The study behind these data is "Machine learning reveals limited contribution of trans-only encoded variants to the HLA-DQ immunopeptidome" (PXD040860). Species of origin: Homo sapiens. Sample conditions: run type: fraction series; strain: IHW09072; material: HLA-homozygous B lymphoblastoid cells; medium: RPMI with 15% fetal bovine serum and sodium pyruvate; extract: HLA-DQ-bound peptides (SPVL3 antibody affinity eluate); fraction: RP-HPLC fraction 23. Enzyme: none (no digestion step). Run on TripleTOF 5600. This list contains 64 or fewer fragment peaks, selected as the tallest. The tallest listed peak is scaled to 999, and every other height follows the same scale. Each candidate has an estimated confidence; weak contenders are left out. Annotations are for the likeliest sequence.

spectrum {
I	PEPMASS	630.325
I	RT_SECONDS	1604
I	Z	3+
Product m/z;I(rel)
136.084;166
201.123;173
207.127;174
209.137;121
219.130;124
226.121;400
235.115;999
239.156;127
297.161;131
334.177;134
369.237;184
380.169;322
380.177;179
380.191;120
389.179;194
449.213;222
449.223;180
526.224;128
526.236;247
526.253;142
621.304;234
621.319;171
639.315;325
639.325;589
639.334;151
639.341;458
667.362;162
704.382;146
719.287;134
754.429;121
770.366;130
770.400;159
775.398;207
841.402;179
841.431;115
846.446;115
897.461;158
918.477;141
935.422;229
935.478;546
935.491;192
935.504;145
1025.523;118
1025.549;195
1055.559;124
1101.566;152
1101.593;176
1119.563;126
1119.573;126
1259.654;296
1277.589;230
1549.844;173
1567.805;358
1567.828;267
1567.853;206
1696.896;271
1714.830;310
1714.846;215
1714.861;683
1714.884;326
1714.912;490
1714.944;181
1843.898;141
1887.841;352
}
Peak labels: {"235.115": "b2", "1714.861": "b15", "639.325": "b5", "935.478": "b8", "1567.805": "b14", "380.169": "b3-H2O", "526.236": "b4", "449.213": "internal PHVD", "775.398": "b14-H2O²⁺", "1025.549": "y10", "389.179": "internal PYQ", "1101.593": "b10-H2O", "207.127": "a2", "621.319": "b5-H2O", "1119.573": "b10", "841.431": "y8"}
Top candidate: HPYQLPQALAPHVDFVG (prob. 99%)
Theoretical neutral mass: 1887.9632 Da | Explained intensity: 36% | Species: Homo sapiens | Neutral mass: 1887.953 Da